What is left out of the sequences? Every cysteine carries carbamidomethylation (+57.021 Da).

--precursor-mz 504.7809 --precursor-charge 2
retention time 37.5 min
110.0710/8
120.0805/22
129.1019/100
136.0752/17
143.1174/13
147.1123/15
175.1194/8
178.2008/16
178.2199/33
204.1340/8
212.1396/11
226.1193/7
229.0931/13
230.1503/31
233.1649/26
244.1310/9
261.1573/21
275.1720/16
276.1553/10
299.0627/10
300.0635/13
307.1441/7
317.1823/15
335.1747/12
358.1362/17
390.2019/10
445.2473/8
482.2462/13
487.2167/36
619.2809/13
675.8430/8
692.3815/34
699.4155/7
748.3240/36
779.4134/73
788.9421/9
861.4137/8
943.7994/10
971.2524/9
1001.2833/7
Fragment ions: {"147.1123": "y1 +K", "204.1340": "y2 +G", "335.1747": "y3 +M", "482.2462": "y4 +F", "692.3815": "y6 +PL", "779.4134": "y7 +S", "230.1503": "b2 +TK", "317.1823": "b3 +S", "129.1019": "y1-H2O", "445.2473": "y8-H2O++", "212.1396": "b2-H2O", "120.0805": "immonium F"}
Sequence: TKSPLFMGK
Posterior probability: 99%
Formula: C46H77N11O12S
Matched intensity: 46%

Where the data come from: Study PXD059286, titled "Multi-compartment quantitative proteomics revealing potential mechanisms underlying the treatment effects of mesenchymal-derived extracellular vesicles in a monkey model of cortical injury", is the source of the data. Sample: Macaca mulatta. Aged female rhesus monkeys received a cortical injury to the hand area of primary motor cortex and were given intravenous vehicle (PBS) or mesenchymal stromal cell-derived extracellular vesicles; brain tissue, CSF and plasma proteomes were profiled over time. These runs are depleted plasma collected 14 days after injury, before the second infusion, from six monkeys. Sample conditions: material: depleted plasma; health: cortical injury of primary motor cortex; time: 14 days after injury (before second infusion). The sample was digested using trypsin. Mass spectrometer Orbitrap Fusion Lumos, fragmentation HCD.